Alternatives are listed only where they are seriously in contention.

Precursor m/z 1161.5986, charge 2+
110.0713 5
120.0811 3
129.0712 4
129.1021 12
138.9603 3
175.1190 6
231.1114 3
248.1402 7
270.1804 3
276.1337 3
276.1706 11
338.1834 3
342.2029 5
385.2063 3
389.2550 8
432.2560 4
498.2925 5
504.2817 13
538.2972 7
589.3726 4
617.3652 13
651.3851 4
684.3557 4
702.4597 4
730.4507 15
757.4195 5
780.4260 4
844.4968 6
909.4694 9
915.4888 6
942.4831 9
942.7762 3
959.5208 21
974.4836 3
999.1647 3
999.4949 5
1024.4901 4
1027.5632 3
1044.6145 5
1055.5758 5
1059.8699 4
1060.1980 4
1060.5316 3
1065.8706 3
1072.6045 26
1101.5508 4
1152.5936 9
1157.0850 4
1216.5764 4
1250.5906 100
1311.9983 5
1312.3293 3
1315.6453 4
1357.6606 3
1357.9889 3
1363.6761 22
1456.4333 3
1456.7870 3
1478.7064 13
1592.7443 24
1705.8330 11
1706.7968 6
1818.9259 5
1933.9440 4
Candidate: FKIDLLNDIPEDEEISLYR
Assignment confidence: confident
Mods: none
Calculated mass: 2321.1791 Da
Precursor mass error: +1.5 ppm
Bond coverage: 15 of 18
Protein: Threonine--tRNA ligase (thrS, B2UMJ4)
Residues: 116-134
Taxon: Akkermansia muciniphila
Measured neutral mass: 2321.183 Da
Peaks accounted for: imm(F) (120.0811), y1 (175.1190), b2 (276.1706), y2 (338.1834), IDL internal (342.2029), b3 (389.2550), b4 (504.2817), y4 (538.2972), a5 (589.3726), b5 (617.3652), y5 (651.3851), a6 (702.4597), b6 (730.4507), y6 (780.4260), b7 (844.4968), y7 (909.4694), b8 (959.5208), y8 (1024.4901), a9 (1044.6145), b9-NH3 (1055.5758), b9 (1072.6045), precursor-H2O²⁺ (1152.5936), y10 (1250.5906), y11 (1363.6761), y12 (1478.7064), y13 (1592.7443), y14 (1705.8330), y15 (1818.9259), y16 (1933.9440)

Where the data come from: The sample was sourced from Akkermansia muciniphila ATCC BAA-835. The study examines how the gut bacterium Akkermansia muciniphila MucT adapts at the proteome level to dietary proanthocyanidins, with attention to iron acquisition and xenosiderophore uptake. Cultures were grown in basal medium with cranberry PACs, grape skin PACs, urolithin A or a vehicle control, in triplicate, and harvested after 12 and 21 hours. The sample: strain: MucT (ATCC BAA-835); material: cells; medium: basal medium; treatment: vehicle control; time: 12 h. The proteins were cleaved with trypsin. The measurements used Orbitrap Exploris 480 as the mass spectrometer and HCD for fragmentation.